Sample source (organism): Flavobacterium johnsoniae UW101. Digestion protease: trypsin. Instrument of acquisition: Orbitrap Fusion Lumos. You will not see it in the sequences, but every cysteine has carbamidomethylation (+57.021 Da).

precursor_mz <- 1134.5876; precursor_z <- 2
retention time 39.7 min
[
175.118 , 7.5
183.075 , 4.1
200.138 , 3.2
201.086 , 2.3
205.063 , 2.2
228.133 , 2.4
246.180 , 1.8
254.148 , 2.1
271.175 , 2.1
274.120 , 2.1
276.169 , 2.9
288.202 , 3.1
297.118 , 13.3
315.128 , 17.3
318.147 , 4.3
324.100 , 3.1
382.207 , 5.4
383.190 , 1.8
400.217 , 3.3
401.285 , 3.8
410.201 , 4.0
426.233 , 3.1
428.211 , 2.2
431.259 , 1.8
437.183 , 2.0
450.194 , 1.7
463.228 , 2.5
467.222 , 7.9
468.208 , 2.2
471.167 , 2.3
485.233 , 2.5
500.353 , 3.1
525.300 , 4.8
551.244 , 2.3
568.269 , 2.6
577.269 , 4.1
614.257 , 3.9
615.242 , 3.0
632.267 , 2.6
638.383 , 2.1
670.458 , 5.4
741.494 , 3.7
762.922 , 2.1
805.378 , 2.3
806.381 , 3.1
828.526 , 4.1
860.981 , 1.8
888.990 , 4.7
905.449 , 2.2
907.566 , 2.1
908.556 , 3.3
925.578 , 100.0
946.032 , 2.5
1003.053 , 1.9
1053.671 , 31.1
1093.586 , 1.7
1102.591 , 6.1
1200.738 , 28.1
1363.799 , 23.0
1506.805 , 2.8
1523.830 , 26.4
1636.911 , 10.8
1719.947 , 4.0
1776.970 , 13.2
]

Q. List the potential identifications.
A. EANIGM[Oxidation]LCYFKPSAGLVILR (prob. 99%)

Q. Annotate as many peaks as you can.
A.
| m/z | ion |
|---|---|
| 175.118 | y1 |
| 183.075 | b2-H2O |
| 200.138 | int NI-CO |
| 201.086 | b2 |
| 205.063 | int GM[Oxidation] |
| 228.133 | int NI |
| 271.175 | y2-NH3 |
| 274.120 | int LC |
| 276.169 | int FK |
| 288.202 | y2 |
| 297.118 | b3-H2O |
| 315.128 | b3 |
| 318.147 | int IGM[Oxidation] |
| 324.100 | int CY |
| 400.217 | a4 |
| 401.285 | y3 |
| 410.201 | b4-H2O |
| 426.233 | int PSAGL |
| 428.211 | b4 |
| 437.183 | int LCY |
| 467.222 | b5-H2O |
| 468.208 | b5-NH3 |
| 471.167 | int CYF |
| 485.233 | b5 |
| 500.353 | y4 |
| 525.300 | int PSAGLV |
| 568.269 | b6-CH4SO |
| 614.257 | b6-H2O |
| 615.242 | b6-NH3 |
| 632.267 | b6 |
| 670.458 | y6 |
| 741.494 | y7 |
| 828.526 | y8 |
| 907.566 | y9-H2O |
| 908.556 | y9-NH3 |
| 925.578 | y9 |
| 1053.671 | y10 |
| 1102.591 | precursor-CH4SO²⁺ |
| 1200.738 | y11 |
| 1363.799 | y12 |
| 1506.805 | y13-NH3 |
| 1523.830 | y13 |
| 1636.911 | y14 |
| 1719.947 | y15-CH4SO |
| 1776.970 | y16-CH4SO |

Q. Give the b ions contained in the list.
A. b2, b3, b4, b5 and b6.

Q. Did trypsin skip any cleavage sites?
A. The peptide contains none.

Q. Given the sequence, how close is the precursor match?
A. With a calculated m/z of 1134.5976, the error comes to -8.8 ppm.

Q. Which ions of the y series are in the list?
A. y1, y2, y3, y4, y6, y7, y8, y9, y10, y11, y12, y13 and y14.